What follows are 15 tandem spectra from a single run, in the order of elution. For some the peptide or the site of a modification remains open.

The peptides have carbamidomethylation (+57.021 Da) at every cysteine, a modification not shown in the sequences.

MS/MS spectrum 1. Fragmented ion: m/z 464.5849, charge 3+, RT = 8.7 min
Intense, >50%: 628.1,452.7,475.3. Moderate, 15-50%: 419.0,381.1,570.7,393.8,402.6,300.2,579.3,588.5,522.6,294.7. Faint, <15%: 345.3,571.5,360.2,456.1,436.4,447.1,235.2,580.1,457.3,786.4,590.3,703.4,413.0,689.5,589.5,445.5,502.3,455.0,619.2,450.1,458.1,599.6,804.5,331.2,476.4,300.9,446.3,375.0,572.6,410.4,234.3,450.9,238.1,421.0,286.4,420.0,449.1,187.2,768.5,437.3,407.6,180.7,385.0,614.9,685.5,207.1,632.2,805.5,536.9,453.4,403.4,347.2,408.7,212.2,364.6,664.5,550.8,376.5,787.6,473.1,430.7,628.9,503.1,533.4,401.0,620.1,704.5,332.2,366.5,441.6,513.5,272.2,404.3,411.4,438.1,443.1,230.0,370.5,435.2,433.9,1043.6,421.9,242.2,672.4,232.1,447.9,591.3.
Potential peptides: {"IVLM[Oxidation]DTDISGAIK": "90%"}
Cleavages seen: 4 of 12
Peak annotations:
mz,ion
294.7,y6^2 or b5^2
331.2,y3
345.3,b6^2
393.8,b7-18^2 or y8-18^2
402.6,b7^2 or y8^2
475.3,y5
476.4,y5 iso1
522.6,b10-18^2
588.5,y6 or b5
590.3,y11^2
689.5,b6
703.4,y7
704.5,y7 iso1
786.4,b7-18 or y8-18

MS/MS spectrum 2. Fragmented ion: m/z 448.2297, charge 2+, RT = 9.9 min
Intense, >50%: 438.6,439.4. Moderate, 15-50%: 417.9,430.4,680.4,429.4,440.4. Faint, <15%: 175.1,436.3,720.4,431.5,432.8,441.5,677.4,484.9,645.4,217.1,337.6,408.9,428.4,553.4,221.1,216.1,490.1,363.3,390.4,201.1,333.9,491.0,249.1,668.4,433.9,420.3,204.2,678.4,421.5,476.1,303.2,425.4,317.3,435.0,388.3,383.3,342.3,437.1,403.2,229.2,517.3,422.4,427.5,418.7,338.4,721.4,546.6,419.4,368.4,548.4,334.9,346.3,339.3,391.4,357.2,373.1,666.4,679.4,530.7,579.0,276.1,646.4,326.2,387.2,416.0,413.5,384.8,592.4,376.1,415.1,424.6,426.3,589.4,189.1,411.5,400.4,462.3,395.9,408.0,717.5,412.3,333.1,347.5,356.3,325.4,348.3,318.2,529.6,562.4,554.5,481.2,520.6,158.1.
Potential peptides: {"TNYEALGK": "50%"}
Peak annotations:
mz,ion
204.2,y2
216.1,b2
317.3,y3
388.3,y4
517.3,y5
680.4,y6

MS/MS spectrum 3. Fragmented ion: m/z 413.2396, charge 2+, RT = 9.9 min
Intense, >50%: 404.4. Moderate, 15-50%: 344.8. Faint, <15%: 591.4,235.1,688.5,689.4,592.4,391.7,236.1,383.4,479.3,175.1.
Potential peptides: {"HPGFVIR": "75%"}
Peak annotations:
mz,ion
175.1,y1
235.1,b2
344.8,y6^2
404.4,precursor-18^2
591.4,y5
592.4,y5 iso1
688.5,y6
689.4,y6 iso1

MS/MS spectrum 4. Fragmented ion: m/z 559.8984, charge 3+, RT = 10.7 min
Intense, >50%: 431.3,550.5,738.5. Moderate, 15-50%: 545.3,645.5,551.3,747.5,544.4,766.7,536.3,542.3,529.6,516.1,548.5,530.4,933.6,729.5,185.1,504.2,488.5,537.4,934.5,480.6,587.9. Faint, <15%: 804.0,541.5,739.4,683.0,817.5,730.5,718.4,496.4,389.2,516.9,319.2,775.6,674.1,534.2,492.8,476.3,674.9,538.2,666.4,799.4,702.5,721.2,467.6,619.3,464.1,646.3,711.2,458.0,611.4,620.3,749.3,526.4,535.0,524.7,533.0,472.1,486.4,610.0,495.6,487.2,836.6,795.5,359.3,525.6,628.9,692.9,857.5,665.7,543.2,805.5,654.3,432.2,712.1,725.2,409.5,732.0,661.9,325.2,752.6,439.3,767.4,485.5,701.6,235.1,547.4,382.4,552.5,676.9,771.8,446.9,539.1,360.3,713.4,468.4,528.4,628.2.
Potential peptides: unidentified

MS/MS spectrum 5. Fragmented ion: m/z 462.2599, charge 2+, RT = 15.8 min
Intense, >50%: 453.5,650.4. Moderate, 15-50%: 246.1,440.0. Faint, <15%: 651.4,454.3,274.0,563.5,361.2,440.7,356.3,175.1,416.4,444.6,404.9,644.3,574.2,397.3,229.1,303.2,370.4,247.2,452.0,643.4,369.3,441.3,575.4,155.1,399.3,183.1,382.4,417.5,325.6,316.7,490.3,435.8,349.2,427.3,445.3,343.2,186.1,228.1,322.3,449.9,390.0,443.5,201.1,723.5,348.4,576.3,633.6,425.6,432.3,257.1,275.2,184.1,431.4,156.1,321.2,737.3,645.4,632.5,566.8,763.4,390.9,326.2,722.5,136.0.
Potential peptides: {"CLSFLKR": "95%"}
Cleavages seen: 5 of 6
Peak annotations:
mz,ion
175.1,y1
246.1,a2
274.0,b2
303.2,y2
361.2,b3
399.3,y3-17
416.4,y3
417.5,y3 iso1
453.5,precursor-18^2
490.3,b4-18
563.5,y4
650.4,y5
651.4,y5 iso1

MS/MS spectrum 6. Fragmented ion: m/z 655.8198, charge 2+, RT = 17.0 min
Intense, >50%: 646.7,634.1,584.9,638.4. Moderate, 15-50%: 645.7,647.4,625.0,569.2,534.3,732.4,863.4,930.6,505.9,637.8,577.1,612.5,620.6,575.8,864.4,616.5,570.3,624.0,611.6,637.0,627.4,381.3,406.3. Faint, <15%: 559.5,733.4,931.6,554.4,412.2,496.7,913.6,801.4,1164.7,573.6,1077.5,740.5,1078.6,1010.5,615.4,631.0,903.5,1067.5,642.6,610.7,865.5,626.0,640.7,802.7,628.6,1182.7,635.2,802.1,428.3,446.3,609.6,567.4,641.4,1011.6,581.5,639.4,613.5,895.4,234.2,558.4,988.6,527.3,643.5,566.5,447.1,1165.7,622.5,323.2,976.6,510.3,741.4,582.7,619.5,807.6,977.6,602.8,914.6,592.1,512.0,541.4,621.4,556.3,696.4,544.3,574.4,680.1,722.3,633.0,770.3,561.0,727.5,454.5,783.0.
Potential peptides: no confident match

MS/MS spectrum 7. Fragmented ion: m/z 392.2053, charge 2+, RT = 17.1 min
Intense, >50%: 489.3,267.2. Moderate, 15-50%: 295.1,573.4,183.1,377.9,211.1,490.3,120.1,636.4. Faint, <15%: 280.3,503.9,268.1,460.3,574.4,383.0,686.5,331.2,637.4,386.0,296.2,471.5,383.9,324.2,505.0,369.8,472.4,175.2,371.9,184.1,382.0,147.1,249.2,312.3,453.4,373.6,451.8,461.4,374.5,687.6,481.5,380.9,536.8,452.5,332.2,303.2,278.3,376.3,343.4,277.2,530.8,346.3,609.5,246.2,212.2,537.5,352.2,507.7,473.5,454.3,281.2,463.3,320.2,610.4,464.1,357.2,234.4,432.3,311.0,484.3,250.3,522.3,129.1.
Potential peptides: {"FFGEGVK": "95%"}
Cleavages seen: 3 of 6
Peak annotations:
mz,ion
147.1,y1
267.2,a2
295.1,b2
324.2,a3
383.0,precursor-18^2
489.3,y5
490.3,y5 iso1
636.4,y6

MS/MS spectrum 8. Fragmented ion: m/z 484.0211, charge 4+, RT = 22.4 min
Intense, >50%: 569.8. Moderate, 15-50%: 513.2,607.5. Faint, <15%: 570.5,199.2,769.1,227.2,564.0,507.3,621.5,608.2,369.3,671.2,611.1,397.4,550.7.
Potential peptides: {"LLGLPVVNHHTHEEIPK": "90%"}
Cleavages seen: 3 of 16
Peak annotations:
mz,ion
199.2,a2
513.2,y13^3
569.8,y15^3
607.5,y16^3
769.1,y13^2

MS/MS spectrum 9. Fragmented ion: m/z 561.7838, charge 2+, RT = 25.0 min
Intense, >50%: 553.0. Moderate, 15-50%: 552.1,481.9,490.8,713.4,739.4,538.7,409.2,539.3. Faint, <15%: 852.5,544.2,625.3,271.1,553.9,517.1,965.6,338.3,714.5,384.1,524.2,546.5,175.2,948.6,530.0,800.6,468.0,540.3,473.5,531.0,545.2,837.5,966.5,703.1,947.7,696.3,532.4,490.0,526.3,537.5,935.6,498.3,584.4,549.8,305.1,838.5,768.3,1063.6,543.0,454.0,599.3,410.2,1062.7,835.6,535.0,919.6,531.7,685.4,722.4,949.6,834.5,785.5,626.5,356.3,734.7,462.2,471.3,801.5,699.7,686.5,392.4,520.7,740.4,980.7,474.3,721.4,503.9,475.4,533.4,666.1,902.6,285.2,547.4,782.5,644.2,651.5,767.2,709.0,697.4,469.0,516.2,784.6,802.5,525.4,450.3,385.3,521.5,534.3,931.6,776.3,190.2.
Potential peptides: {"AAQLNTWYR": "90%"}
Cleavages seen: 8 of 8
Peak annotations:
mz,ion
175.2,y1
271.1,b3
338.3,y2
481.9,y7-18^2
490.8,y7^2
498.3,b5
524.2,y3
525.4,y3 iso1
526.3,y8^2
553.0,precursor-18^2
599.3,b6
625.3,y4
722.4,y5-17
739.4,y5
740.4,y5 iso1
785.5,b7
834.5,y6-18
852.5,y6
948.6,b8
949.6,b8 iso1

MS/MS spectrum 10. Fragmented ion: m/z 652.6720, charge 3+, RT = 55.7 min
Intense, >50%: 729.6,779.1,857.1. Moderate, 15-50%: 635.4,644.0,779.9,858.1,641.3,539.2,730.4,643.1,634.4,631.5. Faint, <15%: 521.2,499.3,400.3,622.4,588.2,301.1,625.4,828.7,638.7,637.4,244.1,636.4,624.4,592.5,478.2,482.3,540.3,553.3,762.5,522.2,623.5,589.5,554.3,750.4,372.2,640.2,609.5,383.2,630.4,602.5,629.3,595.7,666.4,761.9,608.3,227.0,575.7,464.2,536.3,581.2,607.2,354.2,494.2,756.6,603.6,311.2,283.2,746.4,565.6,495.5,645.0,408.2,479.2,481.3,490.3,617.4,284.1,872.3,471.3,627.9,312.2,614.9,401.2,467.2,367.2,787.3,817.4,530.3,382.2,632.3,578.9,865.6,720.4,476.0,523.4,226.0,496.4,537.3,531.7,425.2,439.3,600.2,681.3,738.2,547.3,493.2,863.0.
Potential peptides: {"DQGVVPPRDEISMMLLR": "95%"}
Cleavages seen: 5 of 16
Peak annotations:
mz,ion
244.1,b2
301.1,b3
400.3,b4
482.3,b5-17
499.3,b5
729.6,y12^2
750.4,y6
779.1,y13^2
828.7,y14^2
857.1,y15^2

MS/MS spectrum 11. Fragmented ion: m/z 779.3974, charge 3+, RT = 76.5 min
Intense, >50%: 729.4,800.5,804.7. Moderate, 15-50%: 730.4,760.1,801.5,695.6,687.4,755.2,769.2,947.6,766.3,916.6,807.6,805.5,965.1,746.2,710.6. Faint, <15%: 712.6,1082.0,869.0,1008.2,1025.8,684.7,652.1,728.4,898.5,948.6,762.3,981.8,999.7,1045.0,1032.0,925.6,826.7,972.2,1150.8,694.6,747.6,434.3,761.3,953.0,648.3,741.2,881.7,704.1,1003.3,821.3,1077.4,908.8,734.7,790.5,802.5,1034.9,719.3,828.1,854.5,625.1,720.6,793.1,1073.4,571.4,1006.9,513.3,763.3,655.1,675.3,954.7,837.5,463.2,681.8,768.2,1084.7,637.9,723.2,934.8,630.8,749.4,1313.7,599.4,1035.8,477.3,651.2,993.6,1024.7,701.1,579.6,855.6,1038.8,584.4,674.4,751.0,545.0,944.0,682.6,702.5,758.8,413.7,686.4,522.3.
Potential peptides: {"VVREEGALAVYDSFAPYFFR": "95%"}
Cleavages seen: 8 of 19
Peak annotations:
mz,ion
652.1,b12^2
695.6,b13^2
729.4,y5
730.4,y5 iso1
760.1,b14-18^2
769.2,b14^2
800.5,y6
801.5,y6 iso1
804.7,b15^2
837.5,b8-17
854.5,b8
925.6,b9 or b17-18^2
947.6,y7
948.6,y7 iso1
1008.2,b18^2
1024.7,b10
1082.0,b19^2

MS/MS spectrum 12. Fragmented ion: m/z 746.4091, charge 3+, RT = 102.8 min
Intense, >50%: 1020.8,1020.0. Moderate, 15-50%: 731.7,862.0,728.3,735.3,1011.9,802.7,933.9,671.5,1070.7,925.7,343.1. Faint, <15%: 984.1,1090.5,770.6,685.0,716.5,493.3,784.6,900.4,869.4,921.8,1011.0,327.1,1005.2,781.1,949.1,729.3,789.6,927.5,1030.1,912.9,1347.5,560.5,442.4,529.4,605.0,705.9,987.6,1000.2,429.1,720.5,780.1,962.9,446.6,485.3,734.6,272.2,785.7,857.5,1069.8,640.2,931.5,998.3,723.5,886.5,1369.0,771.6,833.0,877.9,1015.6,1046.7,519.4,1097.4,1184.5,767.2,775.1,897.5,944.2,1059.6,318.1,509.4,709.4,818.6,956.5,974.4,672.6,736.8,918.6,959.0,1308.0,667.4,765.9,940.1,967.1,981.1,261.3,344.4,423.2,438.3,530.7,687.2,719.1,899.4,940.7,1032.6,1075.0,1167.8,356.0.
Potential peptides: unidentified

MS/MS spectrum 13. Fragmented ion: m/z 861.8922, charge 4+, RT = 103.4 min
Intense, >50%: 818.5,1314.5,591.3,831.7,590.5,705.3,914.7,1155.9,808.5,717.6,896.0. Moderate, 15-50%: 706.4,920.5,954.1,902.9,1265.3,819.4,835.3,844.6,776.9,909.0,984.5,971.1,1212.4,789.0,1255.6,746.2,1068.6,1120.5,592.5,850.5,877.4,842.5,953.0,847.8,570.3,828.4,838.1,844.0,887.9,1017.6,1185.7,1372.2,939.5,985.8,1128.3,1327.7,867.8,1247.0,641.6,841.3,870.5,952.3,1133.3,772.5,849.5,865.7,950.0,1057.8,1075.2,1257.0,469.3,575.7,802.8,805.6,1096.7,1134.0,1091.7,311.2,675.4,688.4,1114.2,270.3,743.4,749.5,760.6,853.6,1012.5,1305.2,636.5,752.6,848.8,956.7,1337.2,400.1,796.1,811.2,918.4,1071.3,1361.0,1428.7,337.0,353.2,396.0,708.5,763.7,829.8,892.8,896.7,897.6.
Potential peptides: {"VYDVLSENDDMFIWLCHTAMSVLNPGDM[Oxidation]R": "90%"}
Cleavages seen: 9 of 28
Peak annotations:
mz,ion
353.2,y6^2
590.5,b5
591.3,y5
592.5,y5 iso1
688.4,y6-17
705.3,y6
802.8,y14^2
818.5,y7
819.4,y7 iso1
920.5,b8
1120.5,b18^2
1155.9,b19^2
1305.2,b22-18^2
1314.5,b22^2
1428.7,b12

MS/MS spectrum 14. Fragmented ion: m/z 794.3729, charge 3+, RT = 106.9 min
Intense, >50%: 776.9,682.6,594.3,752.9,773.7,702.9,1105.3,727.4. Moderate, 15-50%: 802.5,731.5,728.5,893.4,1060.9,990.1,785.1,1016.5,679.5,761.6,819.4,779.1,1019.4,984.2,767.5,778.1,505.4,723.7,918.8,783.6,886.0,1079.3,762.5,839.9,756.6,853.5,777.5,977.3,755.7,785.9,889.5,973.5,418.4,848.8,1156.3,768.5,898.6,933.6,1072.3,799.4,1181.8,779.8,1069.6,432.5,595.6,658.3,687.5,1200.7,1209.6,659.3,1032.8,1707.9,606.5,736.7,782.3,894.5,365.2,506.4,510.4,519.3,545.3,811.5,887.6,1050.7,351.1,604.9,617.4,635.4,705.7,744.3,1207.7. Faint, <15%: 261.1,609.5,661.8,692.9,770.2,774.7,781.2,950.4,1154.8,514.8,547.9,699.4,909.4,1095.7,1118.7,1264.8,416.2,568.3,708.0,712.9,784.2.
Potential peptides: unknown

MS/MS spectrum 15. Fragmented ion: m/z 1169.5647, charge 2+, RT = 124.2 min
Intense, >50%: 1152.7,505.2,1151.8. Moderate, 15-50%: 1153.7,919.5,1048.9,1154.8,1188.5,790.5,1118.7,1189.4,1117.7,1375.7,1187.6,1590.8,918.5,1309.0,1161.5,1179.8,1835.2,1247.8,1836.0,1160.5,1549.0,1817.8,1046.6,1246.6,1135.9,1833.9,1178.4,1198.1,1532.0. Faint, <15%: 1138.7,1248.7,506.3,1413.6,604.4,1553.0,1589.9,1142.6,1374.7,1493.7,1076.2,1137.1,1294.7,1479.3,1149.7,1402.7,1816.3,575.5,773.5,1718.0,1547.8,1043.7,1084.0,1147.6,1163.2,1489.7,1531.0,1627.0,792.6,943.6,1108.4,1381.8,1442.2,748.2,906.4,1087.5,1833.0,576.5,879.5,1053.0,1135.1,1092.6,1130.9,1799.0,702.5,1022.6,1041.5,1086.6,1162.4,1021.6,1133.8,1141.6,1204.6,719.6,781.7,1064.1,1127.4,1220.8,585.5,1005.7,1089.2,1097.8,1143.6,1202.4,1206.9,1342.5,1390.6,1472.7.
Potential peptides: unassigned

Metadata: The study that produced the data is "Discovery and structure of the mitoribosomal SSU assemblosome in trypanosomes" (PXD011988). Biological source: Trypanosoma brucei brucei TREU927. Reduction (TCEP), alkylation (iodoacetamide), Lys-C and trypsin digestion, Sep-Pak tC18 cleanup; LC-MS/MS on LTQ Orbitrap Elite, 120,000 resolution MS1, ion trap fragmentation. Sample details: strain: TREU927; material: affinity-purified mitoribosomal small subunit assembly intermediate. Proteins were cut into peptides with trypsin. Instrument for these spectra: LTQ Orbitrap Elite. Fragments were measured at unit resolution, so match them within 0.5 m/z.